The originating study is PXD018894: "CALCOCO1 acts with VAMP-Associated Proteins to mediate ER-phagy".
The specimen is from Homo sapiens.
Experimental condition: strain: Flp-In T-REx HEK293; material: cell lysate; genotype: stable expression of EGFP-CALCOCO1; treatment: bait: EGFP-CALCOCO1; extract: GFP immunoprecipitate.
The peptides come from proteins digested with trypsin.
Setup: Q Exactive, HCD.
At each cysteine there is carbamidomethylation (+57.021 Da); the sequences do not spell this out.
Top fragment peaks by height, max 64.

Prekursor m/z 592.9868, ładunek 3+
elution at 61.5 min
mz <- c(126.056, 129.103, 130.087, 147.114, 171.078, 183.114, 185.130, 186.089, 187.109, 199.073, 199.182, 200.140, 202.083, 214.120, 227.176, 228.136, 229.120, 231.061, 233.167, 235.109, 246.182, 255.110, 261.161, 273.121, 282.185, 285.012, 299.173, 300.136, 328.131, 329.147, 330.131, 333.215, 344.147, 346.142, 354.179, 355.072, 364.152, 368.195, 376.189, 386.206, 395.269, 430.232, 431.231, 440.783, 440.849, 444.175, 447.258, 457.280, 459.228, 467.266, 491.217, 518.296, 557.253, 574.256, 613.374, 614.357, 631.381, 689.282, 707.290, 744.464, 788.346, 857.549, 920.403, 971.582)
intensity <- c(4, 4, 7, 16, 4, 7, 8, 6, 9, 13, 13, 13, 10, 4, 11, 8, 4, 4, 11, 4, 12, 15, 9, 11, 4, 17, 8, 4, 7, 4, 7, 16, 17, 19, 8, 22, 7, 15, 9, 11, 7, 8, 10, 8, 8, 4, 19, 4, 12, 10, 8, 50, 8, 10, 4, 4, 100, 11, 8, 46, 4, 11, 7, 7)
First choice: ESFLDDVNLILANSVK
Assignment confidence: very high
Modifications: none
Formula: C79H129N19O27
Calculated mass: 1775.9305 Da
Backbone bonds with an ion: 10 of 15
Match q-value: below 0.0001
Neutral mass: 1775.939 Da
Interpreted peaks:
631.381,y6
518.296,y5
744.464,y7
447.258,y4
346.142,b3-H2O
344.147,internal LDD
333.215,y3
147.114,y1
255.110,internal ANS-H2O
199.073,b2-H2O
199.182,internal LI-CO
200.140,internal NL-CO
246.182,y2
459.228,b4-H2O
273.121,internal ANS
227.176,internal LI
233.167,internal FL-CO
857.549,y8
386.206,internal LANS
689.282,b6-H2O
574.256,b5-H2O
202.083,internal NS
187.109,internal SV
261.161,internal FL
376.189,internal FLD
299.173,internal LAN
228.136,internal NL
185.130,internal LA
707.290,b6
430.232,y4-NH3
491.217,internal FLDD
330.131,internal DDV
364.152,b3
920.403,b8
130.087,y1-NH3
186.089,internal AN
129.103,y1-H2O
444.175,internal DDVN
231.061,internal DD
788.346,b7-H2O
614.357,y6-NH3
235.109,internal SF
229.120,internal LD
329.147,internal DVN
214.120,internal VN
613.374,y6-H2O